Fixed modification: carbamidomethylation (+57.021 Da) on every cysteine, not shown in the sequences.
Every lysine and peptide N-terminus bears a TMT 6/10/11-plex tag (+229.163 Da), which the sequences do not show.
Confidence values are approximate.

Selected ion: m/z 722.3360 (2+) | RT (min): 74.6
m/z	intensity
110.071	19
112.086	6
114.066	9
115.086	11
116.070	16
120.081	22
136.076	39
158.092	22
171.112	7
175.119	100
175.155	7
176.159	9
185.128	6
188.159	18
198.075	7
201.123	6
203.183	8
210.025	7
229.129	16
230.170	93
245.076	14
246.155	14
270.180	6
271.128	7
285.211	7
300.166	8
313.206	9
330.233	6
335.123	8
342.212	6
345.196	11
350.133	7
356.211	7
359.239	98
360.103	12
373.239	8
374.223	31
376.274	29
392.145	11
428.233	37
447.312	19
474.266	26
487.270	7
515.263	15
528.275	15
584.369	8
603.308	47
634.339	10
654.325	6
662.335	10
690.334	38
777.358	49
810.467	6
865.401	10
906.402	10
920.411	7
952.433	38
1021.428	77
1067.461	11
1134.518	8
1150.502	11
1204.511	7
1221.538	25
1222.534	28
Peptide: M(ox)DSFDEDLAR
ID confidence: 99%
Chemical formula: C57[13C]4H95N14[15N]O23S | Calculated monoisotopic mass: 1442.6550 Da | Intensity explained: 63% | Taxon: Homo sapiens | Observed mass: 1442.657 Da | Residues whose order the peaks leave open: F4-D5
Assigned peaks: R-NH3 immonium (112.086), F immonium (120.081), y1-NH3 (158.092), y1 (175.119), y2-NH3 (229.129), cleaved tag (230.170), y2 (246.155), y3-NH3 (342.212), int. DSF (350.133), y3 (359.239), int. DED (360.103), int. FDE (392.145), b2-CH4SO (428.233), y4 (474.266), b3-CH4SO (515.263), y5 (603.308), b4-CH4SO (662.335), parent-CH4SO 2+ (690.334), b5-CH4SO (777.358), y7 (865.401), b6-CH4SO (906.402), y8 (952.433), b7-CH4SO (1021.428), y9 (1067.461), b8-CH4SO (1134.518)

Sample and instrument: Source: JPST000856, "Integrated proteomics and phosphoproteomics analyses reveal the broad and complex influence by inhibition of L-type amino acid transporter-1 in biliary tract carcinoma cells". Organism(s): Homo sapiens. Experimental condition: strain: KKU-100; material: biliary tract cancer cells; extract: whole proteome. Proteins were cut into peptides with trypsin. Measurements were performed with Q Exactive as the instrument.